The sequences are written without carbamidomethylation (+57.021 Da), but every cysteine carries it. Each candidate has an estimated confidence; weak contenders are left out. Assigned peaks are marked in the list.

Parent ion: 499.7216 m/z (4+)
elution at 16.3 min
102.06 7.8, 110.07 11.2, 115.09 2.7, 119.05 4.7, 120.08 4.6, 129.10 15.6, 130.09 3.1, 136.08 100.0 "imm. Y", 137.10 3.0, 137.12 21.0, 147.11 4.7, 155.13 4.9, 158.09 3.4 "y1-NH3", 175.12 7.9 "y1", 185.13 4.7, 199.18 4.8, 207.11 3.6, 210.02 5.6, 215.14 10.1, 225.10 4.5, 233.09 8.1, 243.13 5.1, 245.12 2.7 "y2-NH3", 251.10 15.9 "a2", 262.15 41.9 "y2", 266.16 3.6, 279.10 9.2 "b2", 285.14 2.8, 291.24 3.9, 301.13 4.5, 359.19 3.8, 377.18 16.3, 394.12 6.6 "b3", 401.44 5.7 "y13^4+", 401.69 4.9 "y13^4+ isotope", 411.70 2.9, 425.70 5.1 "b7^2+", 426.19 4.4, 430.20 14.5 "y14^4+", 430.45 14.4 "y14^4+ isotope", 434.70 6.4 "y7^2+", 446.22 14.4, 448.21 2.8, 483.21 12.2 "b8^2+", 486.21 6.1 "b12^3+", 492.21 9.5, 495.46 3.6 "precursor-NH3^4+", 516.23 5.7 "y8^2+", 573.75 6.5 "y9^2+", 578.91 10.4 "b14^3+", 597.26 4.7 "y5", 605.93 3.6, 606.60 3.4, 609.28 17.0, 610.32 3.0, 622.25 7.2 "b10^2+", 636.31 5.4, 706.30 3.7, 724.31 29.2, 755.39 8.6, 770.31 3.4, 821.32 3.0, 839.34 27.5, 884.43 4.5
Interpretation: YDDRGSRDYDRGYDSR - 0.99
Modified residues: none; Elemental formula: C81H118N28O32; Explained intensity: 49%; Cleavages seen: 10 of 15; From protein: Eukaryotic translation initiation factor 4B (EIF4B, P23588); Protein positions: 258-273; Organism: Homo sapiens; Order not shown by the fragments: Y1-D2, R4-R7, Y13-D14

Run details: The sample under study is from Homo sapiens. Conditions of this sample: material: breast tumour tissue (FFPE) spiked with super-SILAC mix. Proteolytic enzyme: trypsin. The peptide ions were fragmented by HCD.